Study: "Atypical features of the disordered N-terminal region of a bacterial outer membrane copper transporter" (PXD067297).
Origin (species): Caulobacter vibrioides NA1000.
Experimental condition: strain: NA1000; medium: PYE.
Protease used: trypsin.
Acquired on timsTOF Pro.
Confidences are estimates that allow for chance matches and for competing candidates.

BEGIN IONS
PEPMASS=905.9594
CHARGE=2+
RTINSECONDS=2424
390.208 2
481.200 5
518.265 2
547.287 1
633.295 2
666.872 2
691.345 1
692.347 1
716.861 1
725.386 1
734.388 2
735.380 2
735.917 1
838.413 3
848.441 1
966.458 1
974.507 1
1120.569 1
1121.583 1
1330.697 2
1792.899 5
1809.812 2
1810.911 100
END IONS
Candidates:
1) DLDHPIFQVIDQQSR, 99%
Mods: none | Bonds covered: 9 of 14 | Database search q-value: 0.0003 | Taxon: Caulobacter vibrioides | Order not shown by the fragments: L2-D3, P5-I6, V9-I10, Q13-R15
Annotation: 390.21 [y3], 518.27 [y4], 633.30 [y5], 1120.57 [y9], 1330.70 [y11], 734.39 [y12²⁺], 848.44 [y14²⁺], 481.20 [b4], 691.35 [b6], 838.41 [b7], 966.46 [b8], 725.39 [y12-H2O²⁺], 1810.91 [parent]